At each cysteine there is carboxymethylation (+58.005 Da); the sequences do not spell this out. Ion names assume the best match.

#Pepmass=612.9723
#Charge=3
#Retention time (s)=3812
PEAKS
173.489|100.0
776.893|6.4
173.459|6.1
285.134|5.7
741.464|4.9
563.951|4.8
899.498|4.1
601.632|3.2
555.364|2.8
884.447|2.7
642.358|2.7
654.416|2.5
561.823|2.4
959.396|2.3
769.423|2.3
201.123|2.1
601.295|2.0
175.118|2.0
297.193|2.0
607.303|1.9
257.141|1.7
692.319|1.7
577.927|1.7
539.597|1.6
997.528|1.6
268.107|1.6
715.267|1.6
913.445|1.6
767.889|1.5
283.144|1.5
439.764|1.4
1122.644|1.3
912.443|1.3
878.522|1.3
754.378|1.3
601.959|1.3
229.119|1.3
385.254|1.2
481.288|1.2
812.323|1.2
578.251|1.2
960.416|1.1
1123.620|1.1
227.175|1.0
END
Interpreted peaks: 175.12 (y1 +R); 385.25 (y3 +PI); 555.36 (y5 +GL); 741.46 (y7 +SV); 878.52 (y8 +H); 439.76 (y8²⁺); 1122.64 (y10 +PF); 561.82 (y10²⁺); 776.89 (y14²⁺); 563.95 (y15³⁺ +H); 285.13 (b2 +FH); 715.27 (b6); 812.32 (b7 +P); 959.40 (b8 +F); 767.89 (y14-H2O²⁺); 257.14 (a2); 607.30 (precursor-NH3³⁺)
Best candidate: FHGDEEPFHSVGLPIR
Match probability: 99%
Next best: none
Error: -0.2 ppm
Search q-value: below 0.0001
Measured neutral mass: 1835.895 Da
Order not shown by the fragments: G3-E6, S10-V11, G12-L13, P14-I15

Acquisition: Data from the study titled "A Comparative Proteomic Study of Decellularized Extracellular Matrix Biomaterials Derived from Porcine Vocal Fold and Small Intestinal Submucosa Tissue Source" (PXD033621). The sample is from Sus scrofa. Sample details: material: vocal fold; treatment: native (not decellularized). Digested with trypsin. The peptides were measured on Orbitrap Fusion.